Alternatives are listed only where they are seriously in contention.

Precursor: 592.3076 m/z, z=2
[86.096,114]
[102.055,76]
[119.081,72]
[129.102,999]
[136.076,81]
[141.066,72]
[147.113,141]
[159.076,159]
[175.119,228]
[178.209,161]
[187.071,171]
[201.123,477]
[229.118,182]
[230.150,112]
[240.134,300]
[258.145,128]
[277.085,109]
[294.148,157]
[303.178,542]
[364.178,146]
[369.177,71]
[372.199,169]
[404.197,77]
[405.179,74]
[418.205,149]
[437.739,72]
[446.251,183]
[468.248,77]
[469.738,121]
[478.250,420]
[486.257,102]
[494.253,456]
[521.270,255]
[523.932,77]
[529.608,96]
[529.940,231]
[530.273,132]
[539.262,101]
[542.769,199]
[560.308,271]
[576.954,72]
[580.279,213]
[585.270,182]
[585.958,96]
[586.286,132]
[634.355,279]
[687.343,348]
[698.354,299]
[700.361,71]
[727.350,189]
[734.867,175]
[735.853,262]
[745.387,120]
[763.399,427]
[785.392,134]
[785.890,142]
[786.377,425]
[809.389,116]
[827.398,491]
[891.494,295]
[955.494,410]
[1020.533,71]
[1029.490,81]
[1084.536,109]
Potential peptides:
- VEKELYQM(ox)K (confidence 0.99)
Calculated monoisotopic mass: 1182.5955 Da; Error: +4.4 ppm; Matched intensity: 53%; Stretches of unproven order: Y6-Q7
Assignments: 86.10: imm(L/I), 102.06: imm(E), 129.10: y1-H2O, 136.08: imm(Y), 147.11: y1, 201.12: a2, 229.12: b2, 230.15: y2-CH4SO, 294.15: y2, 404.20: y3-H2O, 405.18: y3-NH3, 446.25: y7-CH4SO^2+, 468.25: b4-H2O, 469.74: y7-NH3^2+, 478.25: y7^2+, 486.26: b4, 521.27: y4-CH4SO, 542.77: y8^2+, 560.31: precursor-CH4SO^2+, 585.27: y4, 634.36: y5-CH4SO, 698.35: y5, 763.40: y6-CH4SO, 809.39: y6-H2O, 827.40: y6, 891.49: y7-CH4SO, 955.49: y7, 1020.53: y8-CH4SO, 1084.54: y8

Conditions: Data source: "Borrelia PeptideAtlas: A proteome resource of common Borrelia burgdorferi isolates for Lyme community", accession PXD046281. The sample material stems from Borreliella burgdorferi. Sample conditions: run type: fraction series; strain: B31-5A4; extract: total proteome, high pH reversed-phase fractionation; fraction: fraction 8.